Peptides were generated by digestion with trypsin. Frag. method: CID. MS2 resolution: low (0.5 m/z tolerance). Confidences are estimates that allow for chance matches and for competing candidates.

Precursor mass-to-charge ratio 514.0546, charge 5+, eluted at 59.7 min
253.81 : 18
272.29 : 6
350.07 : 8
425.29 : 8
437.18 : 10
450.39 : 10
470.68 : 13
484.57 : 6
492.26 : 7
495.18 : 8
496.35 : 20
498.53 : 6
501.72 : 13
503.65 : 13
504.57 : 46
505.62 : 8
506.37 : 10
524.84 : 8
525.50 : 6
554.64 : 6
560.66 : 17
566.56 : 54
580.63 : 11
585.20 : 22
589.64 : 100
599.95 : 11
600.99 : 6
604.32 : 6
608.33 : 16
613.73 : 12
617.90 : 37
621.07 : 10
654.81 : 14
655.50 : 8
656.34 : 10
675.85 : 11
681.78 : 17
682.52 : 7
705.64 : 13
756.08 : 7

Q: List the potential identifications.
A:
1. VLKELDATWTTMEFEHEPHPR | 0.99

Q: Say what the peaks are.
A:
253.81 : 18 y4 2+
272.29 : 6 y2
350.07 : 8 unknown
425.29 : 8 unknown
437.18 : 10 y10 3+
450.39 : 10 unknown
470.68 : 13 unknown
484.57 : 6 unknown
492.26 : 7 unknown
495.18 : 8 unknown
496.35 : 20 unknown
498.53 : 6 unknown
501.72 : 13 unknown
503.65 : 13 unknown
504.57 : 46 y12 3+
505.62 : 8 unknown
506.37 : 10 y4
524.84 : 8 y8 2+
525.50 : 6 unknown
554.64 : 6 unknown
560.66 : 17 unknown
566.56 : 54 y13 3+
580.63 : 11 unknown
585.20 : 22 unknown
589.64 : 100 y9 2+
599.95 : 11 unknown
600.99 : 6 unknown
604.32 : 6 unknown
608.33 : 16 unknown
613.73 : 12 unknown
617.90 : 37 unknown
621.07 : 10 b11-H2O 2+
654.81 : 14 y10 2+
655.50 : 8 unknown
656.34 : 10 unknown
675.85 : 11 unknown
681.78 : 17 unknown
682.52 : 7 unknown
705.64 : 13 y11 2+
756.08 : 7 y12 2+